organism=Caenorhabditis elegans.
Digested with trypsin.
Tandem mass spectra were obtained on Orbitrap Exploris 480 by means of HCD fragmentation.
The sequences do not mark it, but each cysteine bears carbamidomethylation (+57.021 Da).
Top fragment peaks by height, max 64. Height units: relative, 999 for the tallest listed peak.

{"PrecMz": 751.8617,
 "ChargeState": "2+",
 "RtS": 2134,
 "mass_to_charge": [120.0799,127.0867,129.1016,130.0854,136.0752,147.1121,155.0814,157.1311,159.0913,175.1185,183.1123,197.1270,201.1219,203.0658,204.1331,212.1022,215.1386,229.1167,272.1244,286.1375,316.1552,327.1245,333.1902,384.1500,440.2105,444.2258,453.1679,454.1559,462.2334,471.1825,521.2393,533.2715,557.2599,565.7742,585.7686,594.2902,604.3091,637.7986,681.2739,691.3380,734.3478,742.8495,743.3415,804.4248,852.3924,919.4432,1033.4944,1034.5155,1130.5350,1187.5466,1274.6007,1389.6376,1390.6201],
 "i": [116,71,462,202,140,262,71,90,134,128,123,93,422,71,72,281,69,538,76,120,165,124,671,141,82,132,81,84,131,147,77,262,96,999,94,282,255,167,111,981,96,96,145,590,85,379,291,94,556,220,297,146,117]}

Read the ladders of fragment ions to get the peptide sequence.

At charge 2+, a precursor m/z of 751.8617 gives a neutral mass of 1501.709 Da.

y-ion series, C-terminus onward, starting at 19.018 (water plus a proton):
y1 147.1121: +128.0943 = K
y2 333.1902: +186.0781 = W
y3 462.2334: +129.0432 = E
y4 533.2715: +71.0381 = A
y5 604.3091: +71.0376 = A
y6 691.3380: +87.0289 = S
y7 804.4248: +113.0868 = L/I
y8 919.4432: +115.0184 = D
y9 1033.4944: +114.0512 = N
y10 1130.5350: +97.0406 = P
y11 1187.5466: +57.0116 = G
Last y ion to MH+: 315.17 = a stretch that the mass alone does not identify

From the N-terminus, the b series, with one proton (1.007) as its origin:
b2 229.1167: +228.1094 = a gap consistent with D + L/I, or E + V, or M + P
b3 316.1552: +87.0385 = S

The steps fix [228.1094 Da]SGPNDLSAAEWK, where a mass stands for residues that they leave open. L is written for L/I.

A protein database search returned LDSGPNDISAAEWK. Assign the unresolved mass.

Gap 228.1094 -> LD (228.111)
Whole peptide: calculated 1501.705 Da, measured 1501.709.

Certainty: 99%
Annotation:
127.0867  int. GP-CO
129.1016  y1-H2O
130.0854  y1-NH3
147.1121  y1
155.0814  int. GP
159.0913  immonium W
201.1219  a2
203.0658  int. DS
212.1022  int. PN
229.1167  b2
272.1244  int. AAE
316.1552  b3
333.1902  y2
384.1500  int. GPND
440.2105  int. PNDI
444.2258  y3-H2O
462.2334  y3
533.2715  y4
557.2599  y10-NH3^2
565.7742  y10^2
585.7686  y11-NH3^2
594.2902  y11^2
604.3091  y5
637.7986  y12^2
681.2739  b7-H2O
691.3380  y6
742.8495  p-H2O^2
743.3415  p-NH3^2
804.4248  y7
919.4432  y8
1033.4944  y9
1130.5350  y10
1187.5466  y11
1274.6007  y12
1389.6376  y13